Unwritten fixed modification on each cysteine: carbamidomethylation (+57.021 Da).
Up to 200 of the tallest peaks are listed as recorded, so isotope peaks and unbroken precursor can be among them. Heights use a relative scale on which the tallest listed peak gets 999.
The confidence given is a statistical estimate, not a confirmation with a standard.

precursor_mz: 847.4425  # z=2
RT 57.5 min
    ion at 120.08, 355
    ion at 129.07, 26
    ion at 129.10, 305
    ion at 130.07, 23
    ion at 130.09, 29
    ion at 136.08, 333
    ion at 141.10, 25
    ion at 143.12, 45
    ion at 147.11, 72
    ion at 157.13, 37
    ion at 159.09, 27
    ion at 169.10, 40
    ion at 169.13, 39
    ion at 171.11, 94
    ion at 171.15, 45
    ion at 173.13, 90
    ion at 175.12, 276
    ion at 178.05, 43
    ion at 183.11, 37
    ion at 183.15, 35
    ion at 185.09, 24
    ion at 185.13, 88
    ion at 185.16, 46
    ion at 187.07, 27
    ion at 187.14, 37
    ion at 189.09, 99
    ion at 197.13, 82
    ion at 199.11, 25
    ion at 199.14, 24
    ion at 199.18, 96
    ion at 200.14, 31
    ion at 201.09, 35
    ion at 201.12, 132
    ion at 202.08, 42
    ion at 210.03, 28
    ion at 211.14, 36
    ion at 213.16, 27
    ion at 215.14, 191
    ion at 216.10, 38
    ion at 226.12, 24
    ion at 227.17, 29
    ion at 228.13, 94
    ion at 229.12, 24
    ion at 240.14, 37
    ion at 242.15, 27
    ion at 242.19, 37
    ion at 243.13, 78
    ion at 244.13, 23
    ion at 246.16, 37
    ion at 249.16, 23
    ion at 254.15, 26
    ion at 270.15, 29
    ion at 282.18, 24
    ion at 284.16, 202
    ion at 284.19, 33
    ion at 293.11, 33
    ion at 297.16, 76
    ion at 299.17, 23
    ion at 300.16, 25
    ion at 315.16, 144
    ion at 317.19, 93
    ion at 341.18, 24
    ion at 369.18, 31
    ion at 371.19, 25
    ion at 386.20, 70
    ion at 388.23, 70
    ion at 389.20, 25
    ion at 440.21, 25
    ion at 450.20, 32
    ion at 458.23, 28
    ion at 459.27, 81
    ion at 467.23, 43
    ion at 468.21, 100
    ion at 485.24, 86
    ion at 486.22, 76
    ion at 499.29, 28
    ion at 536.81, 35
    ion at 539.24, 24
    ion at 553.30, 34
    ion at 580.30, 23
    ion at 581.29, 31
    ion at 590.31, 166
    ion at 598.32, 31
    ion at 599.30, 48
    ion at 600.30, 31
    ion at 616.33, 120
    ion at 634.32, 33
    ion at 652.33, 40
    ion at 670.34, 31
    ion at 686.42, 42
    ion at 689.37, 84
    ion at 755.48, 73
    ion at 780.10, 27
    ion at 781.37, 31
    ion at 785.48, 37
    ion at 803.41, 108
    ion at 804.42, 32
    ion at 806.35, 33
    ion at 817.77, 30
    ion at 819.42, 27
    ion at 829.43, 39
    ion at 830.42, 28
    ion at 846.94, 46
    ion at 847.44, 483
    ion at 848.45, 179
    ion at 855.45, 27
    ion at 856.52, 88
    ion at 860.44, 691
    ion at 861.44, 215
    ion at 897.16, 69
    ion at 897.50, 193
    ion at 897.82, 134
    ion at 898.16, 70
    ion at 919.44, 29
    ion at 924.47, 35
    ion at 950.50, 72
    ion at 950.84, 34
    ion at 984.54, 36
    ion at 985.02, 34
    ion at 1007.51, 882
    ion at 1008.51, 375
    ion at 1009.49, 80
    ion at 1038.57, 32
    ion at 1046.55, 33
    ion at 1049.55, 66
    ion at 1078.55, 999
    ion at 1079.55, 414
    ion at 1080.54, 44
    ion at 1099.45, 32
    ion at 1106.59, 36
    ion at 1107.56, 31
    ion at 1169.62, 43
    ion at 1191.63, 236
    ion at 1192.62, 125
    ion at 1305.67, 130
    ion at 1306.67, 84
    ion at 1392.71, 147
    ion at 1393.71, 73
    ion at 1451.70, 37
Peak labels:
mz,ion
175.12,y1 +R
246.16,y2 +A
317.19,y3 +A
388.23,y4 +A
459.27,y5 +A
590.31,y6 +M
689.37,y7 +V
803.41,y8 +N
860.44,y9 +G
1007.51,y10 +F
1078.55,y11 +A
1191.63,y12 +L
1305.67,y13 +N
1392.71,y14 +S
189.09,b2 +ST
389.20,b4 +LS
616.33,b6 +NL
284.16,b3-H2O
371.19,b4-H2O
485.24,b5-H2O
486.22,b5-NH3
598.32,b6-H2O
599.30,b6-NH3
670.34,b7-NH3
847.44,precursor++
157.13,int LA-CO
173.13,int LS-CO
183.11,int LS-H2O
185.13,int LA
187.14,int TL-CO
197.13,int TL-H2O
200.14,int NL-CO
201.12,int LS
202.08,int SN
215.14,int TL
228.13,int NL
297.16,int LSN-H2O
299.17,int NLA
315.16,int LSN
386.20,int SNLA
120.08,immonium F
600.30,b6-NH3 iso1
804.42,y8 iso1
861.44,y9 iso1
1008.51,y10 iso1
1079.55,y11 iso1
1306.67,y13 iso1
1393.71,y14 iso1
Peptide candidates:
#1 STLSNLAFGNVMAAAAR (prob. 0.99)
Chemical formula: C72H120N22O23S; Calculated monoisotopic mass: 1692.8617 Da; Error: +5.1 ppm; Share of listed intensity explained: 64%; Backbone bonds with an ion: 15 of 16; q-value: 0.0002; Precursor neutral mass: 1692.870 Da; Order not shown by the fragments: S1-T2

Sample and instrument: For digestion, trypsin was used. MS used: Q Exactive HF.